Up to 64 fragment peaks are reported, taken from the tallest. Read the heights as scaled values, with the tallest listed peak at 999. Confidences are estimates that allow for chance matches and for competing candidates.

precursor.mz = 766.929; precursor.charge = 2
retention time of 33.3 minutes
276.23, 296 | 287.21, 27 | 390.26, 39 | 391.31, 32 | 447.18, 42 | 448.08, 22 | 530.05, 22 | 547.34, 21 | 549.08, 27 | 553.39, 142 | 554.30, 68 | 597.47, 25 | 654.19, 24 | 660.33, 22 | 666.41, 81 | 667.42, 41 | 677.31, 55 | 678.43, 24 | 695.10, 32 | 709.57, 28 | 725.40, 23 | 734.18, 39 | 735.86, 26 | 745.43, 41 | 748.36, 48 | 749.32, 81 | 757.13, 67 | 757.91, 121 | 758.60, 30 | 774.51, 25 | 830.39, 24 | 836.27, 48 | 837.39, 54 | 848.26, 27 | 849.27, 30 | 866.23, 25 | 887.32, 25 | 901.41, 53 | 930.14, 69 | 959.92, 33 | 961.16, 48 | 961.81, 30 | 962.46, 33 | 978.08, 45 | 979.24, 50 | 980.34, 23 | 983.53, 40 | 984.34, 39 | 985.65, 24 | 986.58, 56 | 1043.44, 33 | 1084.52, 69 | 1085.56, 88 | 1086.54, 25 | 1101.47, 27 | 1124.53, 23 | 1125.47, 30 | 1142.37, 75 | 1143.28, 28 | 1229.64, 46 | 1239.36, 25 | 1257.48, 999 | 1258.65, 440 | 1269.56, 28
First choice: FRQSIAALVGVDTR
P(correct): 99%
PTMs: none | Formula: C67H113N21O20 | Calculated monoisotopic mass: 1531.8471 Da | Explained intensity: 52% | Cleavages seen: 8 of 13 | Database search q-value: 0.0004 | Source protein: L-lactate dehydrogenase (ldh, A0A2T5IPC0)
Assignments: 547.34 (y5), 830.39 (y8), 901.41 (y9), 1101.47 (y11), 774.51 (b7), 887.32 (b8), 986.58 (b9), 1043.44 (b10), 1257.48 (b12), 1084.52 (y11-NH3), 287.21 (b2-NH3), 1124.53 (b11-H2O), 276.23 (y2 or a2), 757.91 (parent-H2O²⁺), 1258.65 (b12 M+1)

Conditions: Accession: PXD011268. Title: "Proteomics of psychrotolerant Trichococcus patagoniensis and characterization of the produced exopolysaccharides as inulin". Sample from Trichococcus patagoniensis. Conditions of this sample: strain: DSM 18806T; material: cells; treatment: growth at 30 °C; extract: French press lysate, in-gel tryptic digest; fraction: gel slice c. The proteins underwent trypsin digestion. Mass spectrometer: LTQ Orbitrap. Fragmentation method: CID. Fragment masses are of low resolution, good to about 0.5 m/z.